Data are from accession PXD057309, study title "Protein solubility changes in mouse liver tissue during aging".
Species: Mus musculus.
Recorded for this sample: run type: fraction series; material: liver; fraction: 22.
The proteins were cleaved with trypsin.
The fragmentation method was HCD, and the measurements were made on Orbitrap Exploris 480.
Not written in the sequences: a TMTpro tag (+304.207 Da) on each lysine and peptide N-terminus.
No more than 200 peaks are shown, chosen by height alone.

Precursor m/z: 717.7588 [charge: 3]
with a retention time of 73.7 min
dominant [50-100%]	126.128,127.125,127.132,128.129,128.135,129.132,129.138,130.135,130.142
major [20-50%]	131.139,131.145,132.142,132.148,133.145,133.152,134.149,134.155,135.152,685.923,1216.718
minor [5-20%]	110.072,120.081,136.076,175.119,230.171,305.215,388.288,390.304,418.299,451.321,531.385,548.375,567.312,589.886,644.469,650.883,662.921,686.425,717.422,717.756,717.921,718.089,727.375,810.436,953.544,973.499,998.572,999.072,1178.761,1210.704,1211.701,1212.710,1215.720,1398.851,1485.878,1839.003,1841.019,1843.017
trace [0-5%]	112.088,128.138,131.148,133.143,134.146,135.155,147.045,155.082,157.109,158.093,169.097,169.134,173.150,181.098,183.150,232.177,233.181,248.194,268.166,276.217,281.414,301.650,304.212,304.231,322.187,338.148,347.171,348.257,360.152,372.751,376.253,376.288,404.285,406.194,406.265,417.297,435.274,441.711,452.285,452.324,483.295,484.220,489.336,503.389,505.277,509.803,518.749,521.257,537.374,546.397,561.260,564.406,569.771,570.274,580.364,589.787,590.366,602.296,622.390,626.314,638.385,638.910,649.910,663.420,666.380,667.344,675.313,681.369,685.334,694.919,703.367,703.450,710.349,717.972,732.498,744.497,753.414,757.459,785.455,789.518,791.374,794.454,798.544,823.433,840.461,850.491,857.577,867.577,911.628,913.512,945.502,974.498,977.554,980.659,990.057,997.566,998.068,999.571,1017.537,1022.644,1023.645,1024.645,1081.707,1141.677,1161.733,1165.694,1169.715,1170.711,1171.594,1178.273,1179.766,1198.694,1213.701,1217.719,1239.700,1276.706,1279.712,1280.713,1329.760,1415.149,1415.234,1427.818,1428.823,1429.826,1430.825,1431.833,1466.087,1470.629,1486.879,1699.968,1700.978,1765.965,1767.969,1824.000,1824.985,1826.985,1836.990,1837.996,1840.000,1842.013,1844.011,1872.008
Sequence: FDVSGYPTLKIFR
Probability correct: 0.99
Modifications: only the fixed ones; Molecular formula: C90[13C]14H161N19[15N]4O25; Theoretical neutral mass: 2150.2385 Da; Precursor mass error: +7.5 ppm; Matched intensity: 70%; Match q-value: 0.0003; Taxon: Mus musculus; Residues whose order the peaks leave open: none
Identified fragments: reporter = 127.132; reporter = 126.128; reporter = 130.142; reporter = 127.125; reporter = 129.138; reporter = 128.135; reporter = 128.129; reporter = 129.132; reporter = 130.135; reporter = 132.142; reporter = 131.145; reporter = 131.139; reporter = 135.152; reporter = 134.149; reporter = 133.145; reporter = 132.148; reporter = 133.152; reporter = 134.155; intact tag = 305.215; Y immonium = 136.076; y1 = 175.119; y7 = 1178.761; b2 = 567.312; precursor(3+) = 717.756; y10 = 1485.878; b5 = 810.436; F immonium = 120.081; y9 = 1398.851; precursor(3+) M+1 = 718.089; b6 = 973.499; y7(2+) = 589.886; y7 M+1 = 1179.766; b1 = 452.285; a6 = 945.502; b3 = 666.380; y10 M+1 = 1486.879; y1-NH3 = 158.093; reporter = 131.148; R-NH3 immonium = 112.088; y6 = 1081.707; reporter = 133.143; int. PTLK = 744.497; reporter = 135.155; y12 = 1699.968; b4 = 753.414; reporter = 128.138; y3 = 435.274; reporter = 134.146; y7-NH3 = 1161.733; y12(2+) = 850.491; b8 = 1171.594; y12 M+1 = 1700.978; b6 M+1 = 974.498; y4 = 867.577; y5 = 980.659; int. PTLKI = 857.577; a3 = 638.385; y2 = 322.187; y1-H2O = 157.109